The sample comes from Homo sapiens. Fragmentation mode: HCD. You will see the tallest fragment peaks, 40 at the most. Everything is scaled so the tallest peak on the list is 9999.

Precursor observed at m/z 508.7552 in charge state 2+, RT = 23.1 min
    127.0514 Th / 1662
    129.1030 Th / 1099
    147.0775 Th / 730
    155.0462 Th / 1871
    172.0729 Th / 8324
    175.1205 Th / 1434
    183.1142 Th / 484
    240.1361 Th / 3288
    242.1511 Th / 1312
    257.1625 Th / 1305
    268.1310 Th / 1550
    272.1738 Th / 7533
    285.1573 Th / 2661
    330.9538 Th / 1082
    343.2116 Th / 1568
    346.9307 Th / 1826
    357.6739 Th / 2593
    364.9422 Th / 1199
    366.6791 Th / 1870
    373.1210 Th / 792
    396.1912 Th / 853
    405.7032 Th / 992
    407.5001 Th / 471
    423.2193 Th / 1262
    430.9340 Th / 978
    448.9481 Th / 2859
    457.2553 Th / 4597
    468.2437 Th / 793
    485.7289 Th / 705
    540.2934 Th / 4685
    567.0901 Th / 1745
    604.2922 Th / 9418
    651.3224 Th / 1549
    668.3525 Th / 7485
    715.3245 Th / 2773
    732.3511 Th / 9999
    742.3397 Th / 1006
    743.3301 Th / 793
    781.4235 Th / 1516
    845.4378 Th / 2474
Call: GNIQM[Oxidation]NAPR 0.99
PTMs: oxidation on M5 | Calculated mass: 1015.4869 Da | Observed mass: 1015.496 Da | Order not shown by the fragments: G1-N2
Identified fragments: 155.0462: b2-NH3, 172.0729: b2, 175.1205: y1, 242.1511: IQ internal, 257.1625: a3, 268.1310: b3-NH3, 272.1738: y2, 285.1573: b3, 343.2116: y3, 366.6791: y6++, 396.1912: b4-NH3, 423.2193: y7++, 457.2553: y4, 540.2934: y5-CH4SO, 604.2922: y5, 668.3525: y6-CH4SO, 715.3245: y6-NH3, 732.3511: y6, 845.4378: y7